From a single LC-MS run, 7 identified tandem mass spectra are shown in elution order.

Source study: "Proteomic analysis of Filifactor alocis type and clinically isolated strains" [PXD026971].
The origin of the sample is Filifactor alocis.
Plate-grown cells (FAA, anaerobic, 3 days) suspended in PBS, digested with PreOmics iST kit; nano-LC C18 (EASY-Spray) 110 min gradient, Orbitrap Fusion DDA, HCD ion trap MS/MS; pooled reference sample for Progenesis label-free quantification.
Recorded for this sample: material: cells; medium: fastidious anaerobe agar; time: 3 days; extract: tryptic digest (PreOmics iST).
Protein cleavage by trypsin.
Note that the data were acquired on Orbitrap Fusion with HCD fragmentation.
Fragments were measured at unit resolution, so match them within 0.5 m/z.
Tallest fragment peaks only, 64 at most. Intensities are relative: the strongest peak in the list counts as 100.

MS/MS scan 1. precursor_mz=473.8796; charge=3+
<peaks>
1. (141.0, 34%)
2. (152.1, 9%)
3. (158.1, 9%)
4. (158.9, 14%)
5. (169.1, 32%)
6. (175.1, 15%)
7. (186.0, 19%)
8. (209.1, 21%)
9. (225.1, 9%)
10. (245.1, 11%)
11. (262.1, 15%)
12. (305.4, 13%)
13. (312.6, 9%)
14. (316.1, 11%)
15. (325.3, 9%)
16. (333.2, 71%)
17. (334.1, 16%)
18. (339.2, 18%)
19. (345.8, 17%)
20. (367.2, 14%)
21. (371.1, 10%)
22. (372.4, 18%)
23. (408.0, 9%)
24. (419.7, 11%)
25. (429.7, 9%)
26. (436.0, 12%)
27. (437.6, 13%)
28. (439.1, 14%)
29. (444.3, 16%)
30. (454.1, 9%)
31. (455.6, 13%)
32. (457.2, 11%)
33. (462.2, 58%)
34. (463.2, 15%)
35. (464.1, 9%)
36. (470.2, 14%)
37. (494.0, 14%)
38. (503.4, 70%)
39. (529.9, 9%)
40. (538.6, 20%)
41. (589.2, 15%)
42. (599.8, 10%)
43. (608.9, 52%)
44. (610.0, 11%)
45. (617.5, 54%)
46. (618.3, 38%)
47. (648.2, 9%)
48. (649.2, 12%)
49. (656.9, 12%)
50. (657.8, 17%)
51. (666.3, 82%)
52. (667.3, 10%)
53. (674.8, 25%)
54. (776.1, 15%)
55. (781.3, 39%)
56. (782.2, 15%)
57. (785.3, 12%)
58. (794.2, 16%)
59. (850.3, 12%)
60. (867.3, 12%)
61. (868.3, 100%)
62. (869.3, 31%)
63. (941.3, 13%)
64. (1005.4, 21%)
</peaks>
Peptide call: ANGTAHSN[Deamidated]GFEASR - 0.98
Precursor error: -0.4 ppm
Explained intensity: 60%
Protein's organism: Filifactor alocis
Observed mass: 1418.617 Da
Order taken from the database: G9-F10
Annotated peaks: a2 or y1-NH3 = 158.1 | b2-NH3 = 169.1 | y1 = 175.1 | b2 = 186.0 | y2-NH3 = 245.1 | y2 = 262.1 | y3-NH3 or a4 = 316.1 | y3 = 333.2 | y4 = 462.2 | y4 iso1 = 463.2 | y9²⁺ = 503.4 | y10²⁺ = 538.6 | y11²⁺ = 589.2 | y12-H2O²⁺ = 608.9 | y12²⁺ = 617.5 | y6-H2O = 648.2 | y6-NH3 = 649.2 | y6 = 666.3 | y6 iso1 = 667.3 | y13²⁺ = 674.8 | y7 = 781.3 | y7 iso1 = 782.2 | y8 = 868.3 | y8 iso1 = 869.3 | y9 = 1005.4

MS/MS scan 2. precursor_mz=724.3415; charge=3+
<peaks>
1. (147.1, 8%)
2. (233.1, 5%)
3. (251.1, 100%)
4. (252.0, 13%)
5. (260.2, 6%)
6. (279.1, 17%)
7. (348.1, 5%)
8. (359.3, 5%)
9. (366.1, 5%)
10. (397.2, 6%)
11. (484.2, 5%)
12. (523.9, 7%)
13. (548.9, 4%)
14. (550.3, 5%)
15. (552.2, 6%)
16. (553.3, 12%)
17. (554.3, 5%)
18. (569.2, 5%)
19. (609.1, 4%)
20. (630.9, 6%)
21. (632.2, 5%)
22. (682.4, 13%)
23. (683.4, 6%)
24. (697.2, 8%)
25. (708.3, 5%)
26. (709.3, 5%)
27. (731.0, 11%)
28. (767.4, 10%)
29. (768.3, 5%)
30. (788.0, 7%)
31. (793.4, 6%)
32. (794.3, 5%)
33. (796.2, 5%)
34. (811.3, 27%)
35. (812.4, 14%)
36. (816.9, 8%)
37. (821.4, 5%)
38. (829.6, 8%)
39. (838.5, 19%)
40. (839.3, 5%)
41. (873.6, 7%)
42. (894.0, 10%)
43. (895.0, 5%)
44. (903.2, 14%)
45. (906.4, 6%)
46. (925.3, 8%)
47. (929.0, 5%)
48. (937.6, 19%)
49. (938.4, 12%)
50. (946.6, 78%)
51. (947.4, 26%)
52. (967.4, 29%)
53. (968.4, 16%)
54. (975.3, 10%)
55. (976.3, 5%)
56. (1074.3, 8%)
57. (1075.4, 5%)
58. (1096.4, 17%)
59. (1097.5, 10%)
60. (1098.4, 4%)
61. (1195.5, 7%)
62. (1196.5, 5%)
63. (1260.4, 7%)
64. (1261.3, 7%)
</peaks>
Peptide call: DYSETNHQVEGVEEGHVIK as its M+1 isotope - 0.99
Explained intensity: 72%
Protein's organism: Filifactor alocis
Observed mass: 2170.003 Da (M+1 peak)
Order taken from the database: D1-Y2, H7-Q8, G15-H16
Annotated peaks: y1 = 147.1 | a2 = 251.1 | y2 = 260.2 | b2 = 279.1 | b3-H2O = 348.1 | y3 = 359.3 | b3 = 366.1 | y9²⁺ = 484.2 | y10²⁺ = 548.9 | y5 = 553.3 | y5 iso1 = 554.3 | y6 = 682.4 | y6 iso1 = 683.4 | y13²⁺ = 731.0 | y14²⁺ = 788.0 | y7-H2O = 793.4 | y7 = 811.3 | y7 iso1 = 812.4 | y15²⁺ = 838.5 | y16-H2O²⁺ = 894.0 | y16²⁺ = 903.2 | b16²⁺ = 906.4 | y17-H2O²⁺ = 937.6 | y17²⁺ = 946.6 | y9 = 967.4 | y9 iso1 = 968.4 | b8 = 975.3 | b8 iso1 = 976.3 | b9 = 1074.3 | b9 iso1 = 1075.4 | y10 = 1096.4 | y10 iso1 = 1097.5 | y11 = 1195.5 | y11 iso1 = 1196.5 | b11 = 1260.4

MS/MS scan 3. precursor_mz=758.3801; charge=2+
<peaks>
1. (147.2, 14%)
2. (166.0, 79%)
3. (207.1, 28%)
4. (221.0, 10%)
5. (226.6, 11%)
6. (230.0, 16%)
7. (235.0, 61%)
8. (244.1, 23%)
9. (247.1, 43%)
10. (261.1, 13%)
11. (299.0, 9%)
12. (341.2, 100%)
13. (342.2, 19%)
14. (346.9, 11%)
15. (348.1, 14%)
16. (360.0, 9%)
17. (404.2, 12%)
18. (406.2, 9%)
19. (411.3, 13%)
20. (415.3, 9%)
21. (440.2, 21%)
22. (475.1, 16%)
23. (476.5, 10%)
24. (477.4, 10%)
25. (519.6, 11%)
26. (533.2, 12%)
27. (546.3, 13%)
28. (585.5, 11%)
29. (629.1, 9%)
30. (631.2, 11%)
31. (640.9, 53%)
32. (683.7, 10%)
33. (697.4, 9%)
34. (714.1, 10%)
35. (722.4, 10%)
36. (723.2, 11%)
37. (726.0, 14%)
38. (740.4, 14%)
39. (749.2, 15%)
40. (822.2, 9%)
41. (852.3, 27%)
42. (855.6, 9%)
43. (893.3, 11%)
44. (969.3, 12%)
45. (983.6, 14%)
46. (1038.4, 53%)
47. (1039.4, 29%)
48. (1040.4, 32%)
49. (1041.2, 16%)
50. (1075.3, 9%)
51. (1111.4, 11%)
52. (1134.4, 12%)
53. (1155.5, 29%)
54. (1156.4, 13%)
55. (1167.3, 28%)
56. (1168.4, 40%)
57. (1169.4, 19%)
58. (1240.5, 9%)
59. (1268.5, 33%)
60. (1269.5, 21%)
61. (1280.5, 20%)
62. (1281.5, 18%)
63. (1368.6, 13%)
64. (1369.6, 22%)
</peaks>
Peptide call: AYLESVYREGAEK as its M+1 isotope - 0.99
Explained intensity: 38%
Protein's organism: Filifactor alocis
Observed mass: 1514.746 Da (M+1 peak)
Order taken from the database: S5-V6, Y7-R8, A11-E12
Annotated peaks: y1 = 147.2 | a2 = 207.1 | b2 = 235.0 | y3 = 346.9 | b3 = 348.1 | y4 = 404.2 | y9²⁺ = 519.6 | y5 = 533.2 | y11²⁺ = 640.9 | y12²⁺ = 722.4 | y7 = 852.3 | y9 = 1038.4 | y9 iso1 = 1039.4 | b9 = 1111.4 | y10 = 1167.3 | b10 = 1168.4 | b10 iso1 = 1169.4 | y11 = 1280.5 | y11 iso1 = 1281.5 | b12 = 1368.6

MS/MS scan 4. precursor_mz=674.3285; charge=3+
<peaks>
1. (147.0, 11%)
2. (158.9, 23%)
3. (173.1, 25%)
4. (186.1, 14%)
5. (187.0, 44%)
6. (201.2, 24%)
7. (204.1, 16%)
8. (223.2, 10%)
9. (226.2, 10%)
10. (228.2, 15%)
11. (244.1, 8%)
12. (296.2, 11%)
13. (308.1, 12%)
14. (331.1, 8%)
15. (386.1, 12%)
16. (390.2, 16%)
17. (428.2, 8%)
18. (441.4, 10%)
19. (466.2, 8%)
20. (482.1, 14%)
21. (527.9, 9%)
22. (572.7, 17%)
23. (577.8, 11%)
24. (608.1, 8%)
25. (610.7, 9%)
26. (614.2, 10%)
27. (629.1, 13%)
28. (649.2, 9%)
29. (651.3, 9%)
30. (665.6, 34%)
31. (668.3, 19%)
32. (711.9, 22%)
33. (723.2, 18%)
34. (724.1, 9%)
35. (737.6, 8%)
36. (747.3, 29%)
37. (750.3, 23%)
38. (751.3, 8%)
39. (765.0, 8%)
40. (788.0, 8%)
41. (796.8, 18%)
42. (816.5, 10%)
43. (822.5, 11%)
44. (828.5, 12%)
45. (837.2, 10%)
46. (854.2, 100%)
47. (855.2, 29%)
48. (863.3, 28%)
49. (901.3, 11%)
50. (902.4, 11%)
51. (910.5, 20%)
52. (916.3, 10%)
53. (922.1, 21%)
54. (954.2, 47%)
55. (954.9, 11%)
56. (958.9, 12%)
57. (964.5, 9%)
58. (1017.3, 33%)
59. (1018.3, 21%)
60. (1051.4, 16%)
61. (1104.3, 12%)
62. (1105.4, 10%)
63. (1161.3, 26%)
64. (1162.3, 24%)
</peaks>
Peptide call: LSINVASHM[Oxidation]STLTADDSNK as its M+1 isotope - 0.99
Explained intensity: 41%
Protein's organism: Filifactor alocis
Observed mass: 2019.964 Da (M+1 peak)
Order taken from the database: S7-H8, A14-D16, S17-N18
Annotated peaks: y1 = 147.0 | a2 = 173.1 | b2 = 201.2 | y2-NH3 = 244.1 | b3-H2O = 296.2 | y3-NH3 = 331.1 | b4 = 428.2 | y6 = 649.2 | y13²⁺ = 711.9 | y14²⁺ = 747.3 | y7 = 750.3 | y7 iso1 = 751.3 | y15²⁺ = 796.8 | b8 = 822.5 | b16²⁺ = 837.2 | y16²⁺ = 854.2 | y8 = 863.3 | y17²⁺ = 910.5 | y18²⁺ = 954.2 | y9 = 964.5 | y10 = 1051.4

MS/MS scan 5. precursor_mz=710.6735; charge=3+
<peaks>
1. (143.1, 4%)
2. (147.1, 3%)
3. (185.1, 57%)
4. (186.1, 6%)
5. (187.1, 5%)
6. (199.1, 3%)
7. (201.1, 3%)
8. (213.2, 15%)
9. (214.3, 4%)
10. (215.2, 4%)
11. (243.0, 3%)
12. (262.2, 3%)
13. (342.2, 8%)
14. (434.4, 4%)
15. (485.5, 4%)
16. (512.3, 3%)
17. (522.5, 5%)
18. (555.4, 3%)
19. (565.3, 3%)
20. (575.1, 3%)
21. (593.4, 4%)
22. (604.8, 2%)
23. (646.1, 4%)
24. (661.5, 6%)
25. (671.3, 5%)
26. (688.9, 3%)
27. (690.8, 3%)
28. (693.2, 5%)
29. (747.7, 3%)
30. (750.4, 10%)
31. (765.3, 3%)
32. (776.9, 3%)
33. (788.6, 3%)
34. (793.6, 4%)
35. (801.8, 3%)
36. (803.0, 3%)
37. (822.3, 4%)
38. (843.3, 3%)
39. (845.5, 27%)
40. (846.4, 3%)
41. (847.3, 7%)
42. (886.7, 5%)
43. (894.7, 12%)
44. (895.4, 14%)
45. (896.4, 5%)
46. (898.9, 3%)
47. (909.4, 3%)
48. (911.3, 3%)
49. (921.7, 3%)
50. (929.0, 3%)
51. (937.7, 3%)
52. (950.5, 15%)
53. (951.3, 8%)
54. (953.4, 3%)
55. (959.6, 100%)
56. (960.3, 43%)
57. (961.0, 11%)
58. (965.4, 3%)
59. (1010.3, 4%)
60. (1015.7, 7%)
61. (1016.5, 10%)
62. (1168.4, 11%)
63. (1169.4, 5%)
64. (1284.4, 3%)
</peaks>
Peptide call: VIEVSYRN[Deamidated]GTTSEQMTADK - 0.90
Precursor error: +1.9 ppm
Explained intensity: 55%
Protein's organism: Filifactor alocis
Observed mass: 2128.999 Da
Order taken from the database: V1-I2, Y6-R7, G9-T10, M15-A17
Annotated peaks: y1 = 147.1 | a2 = 185.1 | b2 = 213.2 | y2 = 262.2 | b3 = 342.2 | y5 = 565.3 | y6 = 693.2 | y14²⁺ = 801.8 | y7 = 822.3 | y15²⁺ = 845.5 | b7 = 847.3 | y16²⁺ = 895.4 | y8 = 909.4 | y17-H2O²⁺ = 950.5 | y17²⁺ = 959.6 | y9 = 1010.3 | y11 = 1168.4 | y11 iso1 = 1169.4

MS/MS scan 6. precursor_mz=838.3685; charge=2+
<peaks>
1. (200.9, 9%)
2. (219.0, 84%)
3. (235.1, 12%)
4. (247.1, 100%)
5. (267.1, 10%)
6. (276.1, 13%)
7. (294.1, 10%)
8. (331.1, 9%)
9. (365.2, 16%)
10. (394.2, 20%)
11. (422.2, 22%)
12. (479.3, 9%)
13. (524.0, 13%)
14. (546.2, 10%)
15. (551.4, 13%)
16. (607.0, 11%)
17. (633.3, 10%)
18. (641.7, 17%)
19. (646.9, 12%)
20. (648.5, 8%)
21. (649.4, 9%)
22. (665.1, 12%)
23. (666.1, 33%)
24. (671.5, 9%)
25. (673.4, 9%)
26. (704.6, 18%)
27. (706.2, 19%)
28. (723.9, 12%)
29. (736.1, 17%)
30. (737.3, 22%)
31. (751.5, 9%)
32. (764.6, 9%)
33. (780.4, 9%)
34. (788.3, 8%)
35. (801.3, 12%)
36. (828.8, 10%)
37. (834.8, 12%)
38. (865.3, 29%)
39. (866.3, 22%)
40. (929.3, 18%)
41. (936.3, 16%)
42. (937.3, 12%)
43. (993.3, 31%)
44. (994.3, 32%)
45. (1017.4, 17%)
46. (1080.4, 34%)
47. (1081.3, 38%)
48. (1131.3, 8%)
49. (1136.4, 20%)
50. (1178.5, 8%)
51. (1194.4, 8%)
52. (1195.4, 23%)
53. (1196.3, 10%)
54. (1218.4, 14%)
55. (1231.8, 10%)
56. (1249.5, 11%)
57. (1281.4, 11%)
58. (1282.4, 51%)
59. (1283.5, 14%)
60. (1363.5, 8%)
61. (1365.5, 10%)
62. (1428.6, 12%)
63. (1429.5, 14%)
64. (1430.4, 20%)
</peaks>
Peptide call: VFFSNSGAEAN[Deamidated]EGAM[Oxidation]K - 0.90; VFFSN[Deamidated]SGAEANEGAM[Oxidation]K - 0.05
Precursor error: +1.7 ppm
Explained intensity: 52%
Protein's organism: Filifactor alocis
Observed mass: 1674.722 Da
Order taken from the database: V1-F2, N11-E12, M15-K16
Annotated peaks (best match): a2 = 219.0 | b2 = 247.1 | y2-H2O = 276.1 | y2 = 294.1 | y3 = 365.2 | b3 = 394.2 | y4 = 422.2 | y13²⁺ = 641.7 | y6 = 666.1 | y7 = 737.3 | y8 = 866.3 | y9 = 937.3 | b10-NH3 = 993.3 | y10 = 994.3 | y11 = 1081.3 | y12 = 1195.4 | y12 iso1 = 1196.3 | y13 = 1282.4 | y13 iso1 = 1283.5 | b14-NH3 = 1365.5 | y14 = 1429.5

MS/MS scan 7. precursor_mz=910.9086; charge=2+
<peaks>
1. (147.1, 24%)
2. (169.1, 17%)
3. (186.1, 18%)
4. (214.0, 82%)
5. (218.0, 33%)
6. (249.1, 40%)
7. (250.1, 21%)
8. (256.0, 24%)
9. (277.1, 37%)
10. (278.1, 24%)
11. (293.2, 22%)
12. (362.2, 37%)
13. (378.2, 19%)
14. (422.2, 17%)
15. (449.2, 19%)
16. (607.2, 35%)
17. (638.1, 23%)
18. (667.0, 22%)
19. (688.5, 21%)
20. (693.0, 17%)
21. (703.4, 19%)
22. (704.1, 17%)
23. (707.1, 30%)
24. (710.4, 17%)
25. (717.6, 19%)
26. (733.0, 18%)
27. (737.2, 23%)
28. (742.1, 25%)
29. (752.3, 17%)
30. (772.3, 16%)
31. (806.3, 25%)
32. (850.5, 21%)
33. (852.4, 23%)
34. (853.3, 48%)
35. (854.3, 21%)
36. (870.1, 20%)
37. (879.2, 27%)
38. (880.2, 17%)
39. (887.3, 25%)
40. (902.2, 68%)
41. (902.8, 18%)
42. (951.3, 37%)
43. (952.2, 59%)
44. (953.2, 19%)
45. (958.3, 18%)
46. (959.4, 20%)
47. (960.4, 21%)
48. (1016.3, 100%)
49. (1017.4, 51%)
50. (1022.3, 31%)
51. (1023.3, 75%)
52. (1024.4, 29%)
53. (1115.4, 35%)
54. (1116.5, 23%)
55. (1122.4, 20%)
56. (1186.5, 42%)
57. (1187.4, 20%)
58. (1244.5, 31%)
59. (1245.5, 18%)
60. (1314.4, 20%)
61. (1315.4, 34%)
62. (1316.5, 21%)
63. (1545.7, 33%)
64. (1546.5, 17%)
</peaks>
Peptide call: VNYEEYATNEEM[Oxidation]LAK as its M+1 isotope - 0.98
Explained intensity: 23%
Protein's organism: Filifactor alocis
Observed mass: 1819.803 Da (M+1 peak)
Order taken from the database: V1-N2, Y3-E4, E5-Y6, T8-E10, E11-L13
Annotated peaks: y1 = 147.1 | a2 = 186.1 | b2 = 214.0 | y2 = 218.0 | y5 = 607.2 | p-NH3²⁺ = 902.2 | y8 = 951.3 | b8-H2O = 952.2 | b8-H2O iso1 = 953.2 | y9 = 1022.3 | y11 = 1314.4